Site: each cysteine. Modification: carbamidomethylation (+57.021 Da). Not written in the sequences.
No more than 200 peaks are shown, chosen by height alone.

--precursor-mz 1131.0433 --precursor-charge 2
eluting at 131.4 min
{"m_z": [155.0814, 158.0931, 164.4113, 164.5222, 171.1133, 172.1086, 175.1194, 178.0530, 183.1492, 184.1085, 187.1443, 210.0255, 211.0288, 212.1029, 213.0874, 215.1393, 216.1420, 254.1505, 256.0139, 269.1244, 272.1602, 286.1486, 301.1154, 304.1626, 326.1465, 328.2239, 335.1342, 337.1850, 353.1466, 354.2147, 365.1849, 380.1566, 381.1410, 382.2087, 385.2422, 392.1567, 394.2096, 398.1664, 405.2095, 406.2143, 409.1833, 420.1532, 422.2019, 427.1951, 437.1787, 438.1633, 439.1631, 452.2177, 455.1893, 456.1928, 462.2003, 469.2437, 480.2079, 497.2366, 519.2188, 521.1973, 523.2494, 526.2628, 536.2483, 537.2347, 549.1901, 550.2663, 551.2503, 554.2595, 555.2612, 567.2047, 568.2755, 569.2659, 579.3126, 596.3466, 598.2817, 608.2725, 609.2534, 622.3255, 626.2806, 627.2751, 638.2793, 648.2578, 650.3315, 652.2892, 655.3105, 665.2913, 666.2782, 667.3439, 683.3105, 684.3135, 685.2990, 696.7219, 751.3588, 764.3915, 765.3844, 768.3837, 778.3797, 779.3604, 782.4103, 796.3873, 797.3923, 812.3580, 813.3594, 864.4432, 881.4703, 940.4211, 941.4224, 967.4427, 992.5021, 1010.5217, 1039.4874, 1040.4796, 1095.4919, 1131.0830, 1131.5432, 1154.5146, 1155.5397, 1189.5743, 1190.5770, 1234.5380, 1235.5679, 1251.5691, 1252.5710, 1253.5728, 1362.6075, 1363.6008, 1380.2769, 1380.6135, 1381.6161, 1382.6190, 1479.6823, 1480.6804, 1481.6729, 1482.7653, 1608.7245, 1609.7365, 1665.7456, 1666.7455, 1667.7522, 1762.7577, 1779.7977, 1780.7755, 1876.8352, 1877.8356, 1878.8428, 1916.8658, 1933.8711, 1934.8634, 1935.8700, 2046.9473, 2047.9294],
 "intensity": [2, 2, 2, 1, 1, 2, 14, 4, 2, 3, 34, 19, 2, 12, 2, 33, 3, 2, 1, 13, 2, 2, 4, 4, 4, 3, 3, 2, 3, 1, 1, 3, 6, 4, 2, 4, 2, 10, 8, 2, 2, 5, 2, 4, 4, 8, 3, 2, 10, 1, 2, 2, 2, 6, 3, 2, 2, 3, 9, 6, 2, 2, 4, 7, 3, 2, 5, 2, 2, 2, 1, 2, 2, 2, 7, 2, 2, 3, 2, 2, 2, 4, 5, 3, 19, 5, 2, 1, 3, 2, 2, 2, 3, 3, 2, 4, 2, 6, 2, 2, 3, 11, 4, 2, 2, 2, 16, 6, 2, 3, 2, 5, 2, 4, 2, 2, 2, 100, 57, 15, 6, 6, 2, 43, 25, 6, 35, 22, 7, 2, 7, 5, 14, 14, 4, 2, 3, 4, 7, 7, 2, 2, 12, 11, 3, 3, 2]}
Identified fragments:
mz,ion
175.1194,y1
304.1626,y2
405.2095,y3
536.2483,y4
683.3105,y5
812.3580,y6
940.4211,y7
1039.4874,y8
1154.5146,y9
1251.5691,y10
626.2806,y10++
1380.6135,y11
1479.6823,y12
1608.7245,y13
1665.7456,y14
1779.7977,y15
1876.8352,y16
1933.8711,y17
967.4427,y17++
2046.9473,y18
215.1393,b2
328.2239,b3
385.2422,b4
596.3466,b6
782.4103,b8
881.4703,b9
1010.5217,b10
158.0931,y1-NH3
286.1486,y2-H2O
519.2188,y4-NH3
1234.5380,y10-NH3
1362.6075,y11-H2O
1762.7577,y15-NH3
579.3126,b6-NH3
764.3915,b8-H2O
765.3844,b8-NH3
864.4432,b9-NH3
992.5021,b10-H2O
187.1443,a2
155.0814,int(GP)
171.1133,int(IG)
184.1085,int(PN-CO)
212.1029,int(PN)
213.0874,int(PD)
269.1244,int(GPN)
301.1154,int(NGE)
326.1465,int(GPNG)
382.2087,int(IGPN)
398.1664,int(PNGE)
497.2366,int(PNGEV)
216.1420,b2 13C
406.2143,y3 13C
684.3135,y5 13C
813.3594,y6 13C
941.4224,y7 13C
1252.5710,y10 13C
1253.5728,y10 13C2
1363.6008,y11-H2O 13C
1381.6161,y11 13C
1382.6190,y11 13C2
1480.6804,y12 13C
1481.6729,y12 13C2
1609.7365,y13 13C
1666.7455,y14 13C
1667.7522,y14 13C2
1877.8356,y16 13C
1878.8428,y16 13C2
1934.8634,y17 13C
1935.8700,y17 13C2
Rank 1: TIIGPNGEVEPDVQEFMTER
Reliability: confident
PTMs: none
Calculated mass: 2260.0682 Da
Share of listed intensity explained: 75%
Cleavages seen: 18 of 19
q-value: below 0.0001
Protein match: Uncharacterized protein (LtaPh_2413500, A0A640KIU1)
Species: Leishmania tarentolae
Observed mass: 2260.072 Da
Order taken from the database: T1-I2

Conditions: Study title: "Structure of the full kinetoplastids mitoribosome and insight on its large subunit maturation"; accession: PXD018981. The study's record names Leishmania tarentolae and Trypanosoma cruzi cruzi. Protease for the digest: trypsin. Instrument used: Q Exactive. Fragmentation used: HCD.